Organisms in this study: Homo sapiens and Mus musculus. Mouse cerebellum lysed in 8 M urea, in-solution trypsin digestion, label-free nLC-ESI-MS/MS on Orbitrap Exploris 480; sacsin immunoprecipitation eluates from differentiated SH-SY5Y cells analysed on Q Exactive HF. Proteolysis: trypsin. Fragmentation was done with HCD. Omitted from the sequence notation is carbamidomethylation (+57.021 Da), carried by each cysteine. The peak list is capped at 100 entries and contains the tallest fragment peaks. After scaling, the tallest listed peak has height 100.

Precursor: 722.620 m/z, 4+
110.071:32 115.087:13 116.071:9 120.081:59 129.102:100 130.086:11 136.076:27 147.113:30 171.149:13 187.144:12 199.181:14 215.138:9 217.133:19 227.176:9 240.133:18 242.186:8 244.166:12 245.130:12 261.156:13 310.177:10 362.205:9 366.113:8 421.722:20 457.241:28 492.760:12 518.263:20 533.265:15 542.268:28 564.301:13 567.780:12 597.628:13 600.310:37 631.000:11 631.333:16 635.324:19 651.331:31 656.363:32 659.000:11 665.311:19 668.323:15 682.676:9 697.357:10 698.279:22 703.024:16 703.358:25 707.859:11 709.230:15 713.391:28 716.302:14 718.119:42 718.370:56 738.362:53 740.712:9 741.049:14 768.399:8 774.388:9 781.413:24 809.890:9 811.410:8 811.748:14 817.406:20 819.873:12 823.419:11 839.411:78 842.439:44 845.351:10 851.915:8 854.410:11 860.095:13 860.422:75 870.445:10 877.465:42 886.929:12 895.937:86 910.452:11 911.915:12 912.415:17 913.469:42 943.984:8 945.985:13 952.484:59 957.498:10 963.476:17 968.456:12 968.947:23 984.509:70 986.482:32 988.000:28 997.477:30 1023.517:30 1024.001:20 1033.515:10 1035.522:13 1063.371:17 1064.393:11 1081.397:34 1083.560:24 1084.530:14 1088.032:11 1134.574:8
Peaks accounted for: {"y1 +K": 147.113, "y2 +Y": 310.177, "y5 +TEQ": 668.323, "y6 +L": 781.413, "y7 +E": 910.452, "y8 +S": 997.477, "y9++ +H": 567.780, "y12++ +RQE": 774.388, "y13++ +A": 809.890, "y14++ +T": 860.422, "y15++ +A": 895.937, "y15+++": 597.628, "y16++ +L": 952.484, "y16+++": 635.324, "y17++ +A": 988.000, "y17+++": 659.000, "y18++ +A": 1023.517, "y18+++": 682.676, "y19++ +E": 1088.032, "b5": 600.310, "b6 +L": 713.391, "b7 +E": 842.439, "b7++": 421.722, "b8 +A": 913.469, "b8++": 457.241, "b9 +A": 984.509, "b9++": 492.760, "b16++": 877.465, "b17++ +H": 945.985, "b17+++": 631.000, "b19+++ +SE": 703.024, "b20+++ +L": 740.712, "b22+++ +TE": 817.406, "b23+++ +Q": 860.095, "y1-H2O": 129.102, "y1-NH3": 130.086, "y14-NH3++": 851.915, "y15-H2O++": 886.929, "y16-NH3++": 943.984, "precursor-H2O++++": 718.119, "precursor-NH3++++": 718.370, "LT-CO internal": 187.144, "LT internal": 215.138, "immonium H": 110.071, "immonium Y": 136.076, "b17+++ isotope": 631.333, "b19+++ isotope": 703.358, "b20+++ isotope": 741.049}
Top hit: SRVQELEAALATARQEHSELTEQYK
Confidence: confident
Chemical formula: C122H199N37O44
Calculated monoisotopic mass: 2886.4472 Da
Share of listed intensity explained: 57%
Organism: Mus musculus
Neutral mass: 2886.451 Da